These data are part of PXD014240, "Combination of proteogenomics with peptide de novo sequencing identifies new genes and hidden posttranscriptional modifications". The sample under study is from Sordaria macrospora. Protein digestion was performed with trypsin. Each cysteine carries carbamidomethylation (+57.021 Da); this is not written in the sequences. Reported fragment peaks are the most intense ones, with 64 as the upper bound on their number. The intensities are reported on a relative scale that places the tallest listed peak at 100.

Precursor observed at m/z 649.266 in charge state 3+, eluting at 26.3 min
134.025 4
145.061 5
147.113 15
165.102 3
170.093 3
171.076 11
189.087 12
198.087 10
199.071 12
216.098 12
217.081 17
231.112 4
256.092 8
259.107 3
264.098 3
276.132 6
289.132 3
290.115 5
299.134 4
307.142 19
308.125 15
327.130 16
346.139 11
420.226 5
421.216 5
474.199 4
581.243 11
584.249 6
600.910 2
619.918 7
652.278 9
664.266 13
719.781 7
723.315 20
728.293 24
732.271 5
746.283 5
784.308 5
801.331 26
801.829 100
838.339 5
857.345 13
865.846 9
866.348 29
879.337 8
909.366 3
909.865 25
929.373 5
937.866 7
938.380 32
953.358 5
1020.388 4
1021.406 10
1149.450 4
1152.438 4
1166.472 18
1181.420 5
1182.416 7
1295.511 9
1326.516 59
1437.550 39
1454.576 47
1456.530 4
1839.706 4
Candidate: no peptide assigned
Precursor neutral mass: 1944.776 Da